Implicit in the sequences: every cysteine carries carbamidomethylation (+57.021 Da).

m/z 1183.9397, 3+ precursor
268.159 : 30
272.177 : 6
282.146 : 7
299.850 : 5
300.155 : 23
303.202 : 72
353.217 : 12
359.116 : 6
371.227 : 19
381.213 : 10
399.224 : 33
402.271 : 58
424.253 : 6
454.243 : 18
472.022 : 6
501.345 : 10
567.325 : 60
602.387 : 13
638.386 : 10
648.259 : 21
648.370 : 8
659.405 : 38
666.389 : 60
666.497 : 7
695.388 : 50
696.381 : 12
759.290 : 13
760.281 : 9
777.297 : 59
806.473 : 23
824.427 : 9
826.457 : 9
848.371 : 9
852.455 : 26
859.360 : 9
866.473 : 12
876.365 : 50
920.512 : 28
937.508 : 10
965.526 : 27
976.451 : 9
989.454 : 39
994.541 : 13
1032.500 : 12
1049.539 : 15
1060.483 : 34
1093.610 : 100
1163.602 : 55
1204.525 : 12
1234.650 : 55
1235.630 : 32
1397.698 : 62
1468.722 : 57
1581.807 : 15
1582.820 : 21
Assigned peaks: 303.202 is y3 +VGK, 402.271 is y4 +V, 501.345 is y5 +V, 602.387 is y6 +T, 659.405 is y7 +G, 806.473 is y8 +F, 920.512 is y9 +N, 1163.602 is y11 +NE, 1234.650 is y12 +A, 1397.698 is y13 +Y, 1468.722 is y14 +A, 1581.807 is y15 +L, 300.155 is b3 +ELG, 399.224 is b4 +V, 666.389 is b7 +PAV, 852.455 is b8 +W, 1093.610 is b10 +LQ, 282.146 is b3-H2O, 381.213 is b4-H2O, 648.370 is b7-H2O, 371.227 is a4, 638.386 is a7, 454.243 is internal PAVW, 567.325 is internal PAVWL, 648.259 is internal PGTYND, 695.388 is internal PAVWLQ, 1582.820 is y15 13C
Candidate: ELGVPAVWLQPGTYNDEVLAYANENFGTVVVGK (confident)
Modified residues: none | Calculated monoisotopic mass: 3548.7828 Da | Cleavages seen: 17 of 32 | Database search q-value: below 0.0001 | Stretches of unproven order: E1-G3, P5-V7, L9-Q10, P11-V18, N23-E24, V31-K33

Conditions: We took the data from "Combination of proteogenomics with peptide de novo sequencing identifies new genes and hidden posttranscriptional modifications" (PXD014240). Sample origin: Sordaria macrospora. Recorded for this sample: strain: R19027 (wild type); genotype: wild type; genome: PRJNA391581; material: mycelium; time: 7 days; medium: BMM liquid medium; method: trypsin digestion, pH 8. Digest: trypsin.